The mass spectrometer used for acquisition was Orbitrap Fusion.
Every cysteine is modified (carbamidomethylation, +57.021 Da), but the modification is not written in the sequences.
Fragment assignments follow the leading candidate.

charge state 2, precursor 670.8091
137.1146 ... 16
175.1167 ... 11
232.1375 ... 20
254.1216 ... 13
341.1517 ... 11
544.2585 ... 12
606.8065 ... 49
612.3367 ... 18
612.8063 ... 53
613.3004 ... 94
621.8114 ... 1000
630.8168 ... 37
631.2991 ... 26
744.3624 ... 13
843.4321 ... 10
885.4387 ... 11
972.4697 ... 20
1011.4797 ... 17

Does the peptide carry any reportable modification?
Yes, the peptide has phosphorylation on S9.

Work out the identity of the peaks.
175.1167: y1
232.1375: y2
612.3367: b5
885.4387: b7
544.2585: y5-H3PO4
631.2991: y6-H3PO4
744.3624: y7-H3PO4
843.4321: y8-H3PO4
972.4697: y9-H3PO4
254.1216: b2-NH3
1011.4797: b9-H3PO4
621.8114: precursor-H3PO4++

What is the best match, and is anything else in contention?
NREVISWGS(ph)GR 90% or NREVIS(ph)WGSGR 5%
Localization is not certain.

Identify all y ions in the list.
y1 and y2.

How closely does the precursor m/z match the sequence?
Calculated m/z 670.8090 implies an error of +0.2 ppm.

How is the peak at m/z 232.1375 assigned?
m/z 232.1375 is labelled y2, which refers to the last 2 residues (GR), charge 1+.